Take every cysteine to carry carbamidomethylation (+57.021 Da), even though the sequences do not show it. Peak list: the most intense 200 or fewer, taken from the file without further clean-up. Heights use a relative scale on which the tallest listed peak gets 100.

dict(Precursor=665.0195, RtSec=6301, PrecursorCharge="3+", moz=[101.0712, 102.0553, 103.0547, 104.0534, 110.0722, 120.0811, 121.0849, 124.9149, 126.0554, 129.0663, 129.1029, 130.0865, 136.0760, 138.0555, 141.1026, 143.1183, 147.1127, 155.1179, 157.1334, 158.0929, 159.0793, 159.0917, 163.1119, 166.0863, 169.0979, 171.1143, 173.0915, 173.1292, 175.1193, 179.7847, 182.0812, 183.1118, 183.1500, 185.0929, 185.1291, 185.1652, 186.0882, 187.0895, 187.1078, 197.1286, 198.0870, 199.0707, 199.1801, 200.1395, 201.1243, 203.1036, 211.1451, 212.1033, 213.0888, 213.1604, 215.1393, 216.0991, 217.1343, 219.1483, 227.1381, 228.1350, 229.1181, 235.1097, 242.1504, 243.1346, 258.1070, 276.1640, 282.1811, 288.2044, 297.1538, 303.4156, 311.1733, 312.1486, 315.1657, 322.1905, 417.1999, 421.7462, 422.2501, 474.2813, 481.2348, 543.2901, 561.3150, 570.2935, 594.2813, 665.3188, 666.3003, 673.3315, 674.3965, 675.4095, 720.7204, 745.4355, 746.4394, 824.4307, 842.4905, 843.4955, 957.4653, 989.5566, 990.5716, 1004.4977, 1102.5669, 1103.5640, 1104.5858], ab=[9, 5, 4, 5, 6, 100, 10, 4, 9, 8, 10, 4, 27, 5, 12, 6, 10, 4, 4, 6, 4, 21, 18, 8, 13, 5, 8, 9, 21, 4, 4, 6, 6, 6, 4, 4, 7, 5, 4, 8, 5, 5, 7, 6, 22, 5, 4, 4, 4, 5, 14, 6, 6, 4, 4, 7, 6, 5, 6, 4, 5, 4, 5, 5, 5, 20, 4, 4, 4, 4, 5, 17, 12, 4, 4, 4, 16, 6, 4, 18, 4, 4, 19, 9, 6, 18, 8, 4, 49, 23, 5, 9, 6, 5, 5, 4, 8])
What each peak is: 101.0712 [a2], 120.0811 [imm. F], 121.0849 [imm. F M+1], 129.0663 [b2], 141.1026 [int PA-28], 157.1334 [int AL-28], 158.0929 [y1-17], 159.0917 [imm. W], 169.0979 [int PA], 173.0915 [int TA], 173.1292 [int VT-28], 175.1193 [y1], 183.1118 [int VT-18], 185.0929 [int TT-18], 185.1291 [int AL], 187.1078 [int SV], 198.0870 [b3-18], 201.1243 [int VT], 203.1036 [int TT], 216.0991 [b3], 229.1181 [int LD], 282.1811 [int PAL], 288.2044 [y2], 297.1538 [b4-18], 315.1657 [b4], 417.1999 [int TSLD], 421.7462 [y7^2], 422.2501 [y7^2 M+1], 474.2813 [y3], 561.3150 [y4], 570.2935 [b7-18], 674.3965 [y5], 745.4355 [y6], 746.4394 [y6 M+1], 842.4905 [y7], 843.4955 [y7 M+1], 989.5566 [y8], 1004.4977 [b11], 1104.5858 [y9]
Peptide candidates:
1) AGSVTTATSLDFPALSWLR (99%)
Molecular formula: C90H141N23O28; Calculated mass: 1992.0316 Da; Precursor error: +2.5 ppm; Precursor neutral mass: 1992.037 Da; Order taken from the database: A1-G2, T5-L10

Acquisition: Protease used: trypsin. Fragmentation | HCD.